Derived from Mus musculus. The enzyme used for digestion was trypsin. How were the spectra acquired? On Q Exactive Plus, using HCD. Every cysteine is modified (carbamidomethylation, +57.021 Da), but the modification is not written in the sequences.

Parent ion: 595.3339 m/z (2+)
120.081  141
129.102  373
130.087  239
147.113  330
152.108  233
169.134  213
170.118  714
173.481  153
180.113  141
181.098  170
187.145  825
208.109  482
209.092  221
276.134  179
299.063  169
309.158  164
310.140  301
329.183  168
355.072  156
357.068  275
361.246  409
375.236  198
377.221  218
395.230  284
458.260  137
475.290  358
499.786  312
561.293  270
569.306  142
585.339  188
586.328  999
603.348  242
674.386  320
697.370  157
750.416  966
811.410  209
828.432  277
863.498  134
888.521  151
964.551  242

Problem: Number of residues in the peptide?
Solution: Length: 9 residues.

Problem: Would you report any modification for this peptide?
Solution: Yes, it is modified: hydroxyisobutyrylation on K8.

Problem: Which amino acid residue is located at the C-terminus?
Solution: That is lysine (K).

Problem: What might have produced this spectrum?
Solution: QPTIFQNK[+86.0368]K (90%)

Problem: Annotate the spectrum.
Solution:
  586.33 p-H2O 2+
  750.42 y5
  208.11 b2-H2O
  361.25 y2
  129.10 y1-H2O
  475.29 y3
  147.11 y1
  310.14 b3-NH3
  964.55 y7
  603.35 y4
  130.09 y1-NH3
  209.09 b2-NH3
  811.41 b7-H2O
  585.34 y4-H2O
  276.13 internal FQ
  329.18 internal NK[+86.0368]
  309.16 b3-H2O
  697.37 b6-H2O
  569.31 b5-H2O
  120.08 imm F
  458.26 y3-NH3
  863.50 y6